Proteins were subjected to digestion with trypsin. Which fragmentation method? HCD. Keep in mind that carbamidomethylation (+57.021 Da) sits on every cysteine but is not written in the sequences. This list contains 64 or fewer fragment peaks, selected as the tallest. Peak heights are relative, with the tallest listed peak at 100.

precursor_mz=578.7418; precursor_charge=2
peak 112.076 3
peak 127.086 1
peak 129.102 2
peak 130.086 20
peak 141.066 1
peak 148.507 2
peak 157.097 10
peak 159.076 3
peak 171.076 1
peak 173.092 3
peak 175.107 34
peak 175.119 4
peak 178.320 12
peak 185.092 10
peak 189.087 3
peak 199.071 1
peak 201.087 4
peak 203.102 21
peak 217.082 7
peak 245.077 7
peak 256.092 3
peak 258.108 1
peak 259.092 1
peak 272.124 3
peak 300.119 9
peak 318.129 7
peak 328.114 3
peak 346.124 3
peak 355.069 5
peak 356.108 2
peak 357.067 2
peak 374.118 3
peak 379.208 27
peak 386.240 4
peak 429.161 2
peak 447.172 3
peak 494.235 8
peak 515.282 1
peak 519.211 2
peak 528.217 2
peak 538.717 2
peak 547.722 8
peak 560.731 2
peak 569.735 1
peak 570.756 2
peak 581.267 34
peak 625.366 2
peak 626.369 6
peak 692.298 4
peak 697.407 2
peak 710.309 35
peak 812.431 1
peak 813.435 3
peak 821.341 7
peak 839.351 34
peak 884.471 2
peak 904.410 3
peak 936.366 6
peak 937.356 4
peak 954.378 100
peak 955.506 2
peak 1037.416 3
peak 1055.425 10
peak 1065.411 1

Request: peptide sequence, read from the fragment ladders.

Neutral precursor mass: 1155.469 Da, from m/z 578.7418 at charge 2+.

The y series goes from the C-terminus, and its starting value is water plus a proton (19.018):
y1 175.119: +156.101 = R
y3 379.208: +204.089 = a gap consistent with F + G
y4 494.235: +115.027 = D
y5 581.267: +87.032 = S
y6 710.309: +129.042 = E
y7 839.351: +129.042 = E
y8 954.378: +115.027 = D
y9 1055.425: +101.047 = T
From: last y ion; to: whole peptide (MH+); difference: 101.05 = T

The b ions, taken from the N-terminus, build up from a proton (1.007):
b2 203.102: +202.095 = a gap consistent with A + M, or T + T
b3 318.129: +115.027 = D
b4 447.172: +129.043 = E

These steps get as far as TTDEESD<204.089>R, leaving the gaps open.

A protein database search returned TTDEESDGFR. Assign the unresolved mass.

- GF: calculated 204.090, observed 204.089
Peptide mass: 1155.468 Da (calculated).

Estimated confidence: 99%
What each peak is: 954.378 -> y8 | 710.309 -> y6 | 839.351 -> y7 | 175.107 -> a2 | 581.267 -> y5 | 379.208 -> y3 | 203.102 -> b2 | 1055.425 -> y9 | 185.092 -> b2-H2O | 300.119 -> b3-H2O | 494.235 -> y4 | 821.341 -> y7-H2O | 318.129 -> b3 | 245.077 -> internal DE | 217.082 -> internal TD | 936.366 -> y8-H2O | 692.298 -> y6-H2O | 937.356 -> y8-NH3 | 175.119 -> y1 | 447.172 -> b4 | 1037.416 -> y9-H2O | 189.087 -> internal TD-CO | 346.124 -> internal TDE | 374.118 -> internal DEE | 328.114 -> internal TDE-H2O | 528.217 -> y9++ | 429.161 -> b4-H2O | 519.211 -> y9-H2O++ | 356.108 -> internal DEE-H2O | 259.092 -> internal EE | 569.735 -> prec-H2O++ | 199.071 -> internal TD-H2O